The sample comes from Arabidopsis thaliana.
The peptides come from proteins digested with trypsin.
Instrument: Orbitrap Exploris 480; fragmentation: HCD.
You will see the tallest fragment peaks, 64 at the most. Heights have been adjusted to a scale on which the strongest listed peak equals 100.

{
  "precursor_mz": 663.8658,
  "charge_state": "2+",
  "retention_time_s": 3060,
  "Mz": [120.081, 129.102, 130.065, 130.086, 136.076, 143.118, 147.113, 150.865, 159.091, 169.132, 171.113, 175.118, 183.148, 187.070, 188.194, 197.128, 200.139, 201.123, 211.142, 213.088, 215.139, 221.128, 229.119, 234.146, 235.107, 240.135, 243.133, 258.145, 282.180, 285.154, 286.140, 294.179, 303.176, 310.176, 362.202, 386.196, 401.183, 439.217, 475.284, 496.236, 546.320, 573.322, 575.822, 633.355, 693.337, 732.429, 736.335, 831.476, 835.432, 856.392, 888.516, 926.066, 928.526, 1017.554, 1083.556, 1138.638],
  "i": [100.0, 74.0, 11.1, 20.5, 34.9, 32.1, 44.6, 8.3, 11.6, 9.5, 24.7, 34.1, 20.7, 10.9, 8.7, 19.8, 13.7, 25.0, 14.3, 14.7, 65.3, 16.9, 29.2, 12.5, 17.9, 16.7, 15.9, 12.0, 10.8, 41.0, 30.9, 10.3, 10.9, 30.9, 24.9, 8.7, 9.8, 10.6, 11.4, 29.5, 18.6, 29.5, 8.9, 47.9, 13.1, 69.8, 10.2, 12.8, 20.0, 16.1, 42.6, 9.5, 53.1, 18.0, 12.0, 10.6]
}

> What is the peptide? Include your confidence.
{"[-17.0265]-QVVEGVVSAIGASK": "firm, 99%"}

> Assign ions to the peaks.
[(147.11, "y(1)"), (234.15, "y(2)"), (362.20, "y(4)"), (475.28, "y(5)"), (546.32, "y(6)"), (633.36, "y(7)"), (732.43, "y(8)"), (888.52, "y(10)"), (1017.55, "y(11)"), (310.18, "b(3)"), (439.22, "b(4)"), (496.24, "b(5)"), (129.10, "y(1)-H2O"), (130.09, "y(1)-NH3"), (835.43, "b(9)-NH3"), (282.18, "a(3)"), (240.14, "int(VSA-H2O)"), (258.15, "int(VSA)"), (286.14, "int(VEG)")]

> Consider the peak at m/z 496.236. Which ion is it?
The identity of the m/z 496.236 peak is b(5): the first 5 residues (QVVEG), charge 1+.

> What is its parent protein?
12-oxophytodienoate reductase 3 (OPR3, Q9FUP0), residues 221 to 234; the same sequence is also encoded elsewhere (other genes: 3).